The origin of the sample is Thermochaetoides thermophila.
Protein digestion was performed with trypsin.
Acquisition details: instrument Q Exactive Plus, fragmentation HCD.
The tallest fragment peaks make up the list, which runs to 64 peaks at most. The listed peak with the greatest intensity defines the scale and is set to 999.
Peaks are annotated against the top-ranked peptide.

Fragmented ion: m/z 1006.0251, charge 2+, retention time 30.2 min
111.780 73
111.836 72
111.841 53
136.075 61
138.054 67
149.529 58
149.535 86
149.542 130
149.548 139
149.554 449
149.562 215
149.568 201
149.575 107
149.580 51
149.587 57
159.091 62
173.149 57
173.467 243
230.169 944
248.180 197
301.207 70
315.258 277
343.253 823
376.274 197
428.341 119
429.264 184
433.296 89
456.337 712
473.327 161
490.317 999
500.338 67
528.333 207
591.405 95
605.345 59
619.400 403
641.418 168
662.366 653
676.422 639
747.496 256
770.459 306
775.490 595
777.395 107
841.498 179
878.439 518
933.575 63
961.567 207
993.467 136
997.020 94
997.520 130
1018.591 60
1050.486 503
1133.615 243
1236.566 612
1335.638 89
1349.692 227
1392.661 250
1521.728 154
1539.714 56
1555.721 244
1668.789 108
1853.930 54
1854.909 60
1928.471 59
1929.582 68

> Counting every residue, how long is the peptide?
15 residues long.

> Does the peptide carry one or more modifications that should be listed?
Yes (a TMT 6/10/11-plex tag on the N-terminus, deamidation on N10 and a TMT 6/10/11-plex tag on K15).

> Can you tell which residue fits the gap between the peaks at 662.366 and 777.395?
Observed 115.029, residue mass 115.027, matched to asparagine (N) with deamidation.

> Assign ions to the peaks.
136.075 [immonium Y]; 159.091 [immonium W]; 230.169 [intact tag]; 315.258 [a1]; 343.253 [b1]; 376.274 [y1]; 428.341 [a2]; 433.296 [y2]; 456.337 [b2]; 490.317 [y3]; 591.405 [a3]; 605.345 [y4]; 619.400 [b3]; 662.366 [y5]; 676.422 [b4]; 747.496 [a5]; 775.490 [b5]; 777.395 [y6]; 878.439 [y7]; 933.575 [a6]; 961.567 [b6]; 993.467 [y8]; 997.020 [precursor-H2O²⁺]; 997.520 [precursor-NH3²⁺]; 1018.591 [b7]; 1050.486 [y9]; 1133.615 [b8]; 1236.566 [y10]; 1335.638 [y11]; 1349.692 [b10]; 1392.661 [y12]; 1521.728 [b12]; 1555.721 [y13]; 1668.789 [y14]

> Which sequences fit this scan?
[TMT6plex]-LIYGVWGDTN[Deamidated]GDGGK[TMT6plex]
Conf.: 99%